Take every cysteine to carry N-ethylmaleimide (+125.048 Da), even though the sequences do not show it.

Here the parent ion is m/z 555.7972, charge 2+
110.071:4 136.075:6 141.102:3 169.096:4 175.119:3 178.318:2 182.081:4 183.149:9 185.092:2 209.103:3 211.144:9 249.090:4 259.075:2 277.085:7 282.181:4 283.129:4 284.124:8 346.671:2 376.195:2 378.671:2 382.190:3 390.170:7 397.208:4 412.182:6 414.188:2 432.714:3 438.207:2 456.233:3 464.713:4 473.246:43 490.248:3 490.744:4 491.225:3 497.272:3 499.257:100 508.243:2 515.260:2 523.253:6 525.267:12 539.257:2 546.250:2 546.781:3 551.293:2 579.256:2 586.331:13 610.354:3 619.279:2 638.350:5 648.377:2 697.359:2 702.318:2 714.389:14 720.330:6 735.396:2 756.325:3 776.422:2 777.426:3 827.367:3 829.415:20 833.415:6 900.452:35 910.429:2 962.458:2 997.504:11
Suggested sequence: LPADQLPSNR - 99%
Modified residues: none
Elemental formula: C47H79N15O16
Precursor error: -2.8 ppm
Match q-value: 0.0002
Assignments:
| m/z | ion |
|---|---|
| 499.26 | y9++ |
| 473.25 | y4 |
| 900.45 | y8 |
| 829.42 | y7 |
| 714.39 | y6 |
| 586.33 | y5 |
| 525.27 | b5 |
| 997.50 | y9 |
| 183.15 | a2 |
| 211.14 | b2 |
| 284.12 | internal PAD |
| 412.18 | internal PADQ |
| 638.35 | b6 |
| 169.10 | internal PA |
| 397.21 | b4 |
| 490.74 | y9-NH3++ |
| 282.18 | b3 |
| 497.27 | a5 |
| 175.12 | y1 |
| 610.35 | a6 |
| 141.10 | internal PA-CO |
| 490.25 | y9-H2O++ |
| 508.24 | b5-NH3 |
| 185.09 | internal PS |
| 735.40 | b7 |
| 697.36 | y6-NH3 |
| 376.20 | y3 |

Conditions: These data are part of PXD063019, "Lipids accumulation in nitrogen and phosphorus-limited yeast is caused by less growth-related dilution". Species listed for the study: Yarrowia lipolytica and Rhodotorula toruloides. Sample details: strain: IFO0880; material: cells; method: label-free data-dependent acquisition, Orbitrap Fusion Lumos. Proteolytic enzyme: trypsin. The fragmentation method was HCD.